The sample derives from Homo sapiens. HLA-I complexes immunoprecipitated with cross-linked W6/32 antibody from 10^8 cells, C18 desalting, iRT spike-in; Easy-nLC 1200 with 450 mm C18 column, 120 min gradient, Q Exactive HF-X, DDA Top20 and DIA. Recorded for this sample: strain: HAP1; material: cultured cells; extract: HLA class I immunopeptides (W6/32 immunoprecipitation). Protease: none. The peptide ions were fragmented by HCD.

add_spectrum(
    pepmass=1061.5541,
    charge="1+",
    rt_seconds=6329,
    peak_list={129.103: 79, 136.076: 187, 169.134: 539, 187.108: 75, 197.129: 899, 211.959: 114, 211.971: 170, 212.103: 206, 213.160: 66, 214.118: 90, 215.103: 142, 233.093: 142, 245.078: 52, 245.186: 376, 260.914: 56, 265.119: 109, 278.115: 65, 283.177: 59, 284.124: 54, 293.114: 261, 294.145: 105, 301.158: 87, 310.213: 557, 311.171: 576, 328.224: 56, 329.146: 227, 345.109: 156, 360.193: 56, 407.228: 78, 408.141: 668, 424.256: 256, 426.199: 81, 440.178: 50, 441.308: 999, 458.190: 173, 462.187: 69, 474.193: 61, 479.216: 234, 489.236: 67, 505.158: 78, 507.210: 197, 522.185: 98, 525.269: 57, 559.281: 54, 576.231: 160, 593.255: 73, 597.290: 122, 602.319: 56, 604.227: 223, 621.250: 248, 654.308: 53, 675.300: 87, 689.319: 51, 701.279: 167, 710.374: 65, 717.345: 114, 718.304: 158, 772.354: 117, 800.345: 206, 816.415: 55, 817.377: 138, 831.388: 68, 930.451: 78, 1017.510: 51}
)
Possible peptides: {"YEDVNPVLL": "99%"}
PTMs: none
Elemental formula: C49H76N10O16
Monoisotopic mass: 1060.5441 Da
Error: +2.6 ppm
Cleavages seen: 7 of 8
From protein: Multiple inositol polyphosphate phosphatase 1 (MINPP1, Q9UNW1)
Taxon: Homo sapiens
Precursor neutral mass: 1060.547 Da
Order taken from the database: Y1-E2
Ions assigned:
- y4, 441.308
- b3, 408.141
- int VNP, 311.171
- int PVL, 310.213
- y2, 245.186
- b2, 293.114
- int NPVL, 424.256
- b5, 621.250
- a4, 479.216
- int DVN, 329.146
- b5-NH3, 604.227
- b7-NH3, 800.345
- b4, 507.210
- immonium Y, 136.076
- int EDVN, 458.190
- b6-NH3, 701.279
- b6, 718.304
- b7, 817.377
- a2, 265.119
- int DVNP, 426.199
- b8, 930.451
- a5, 593.255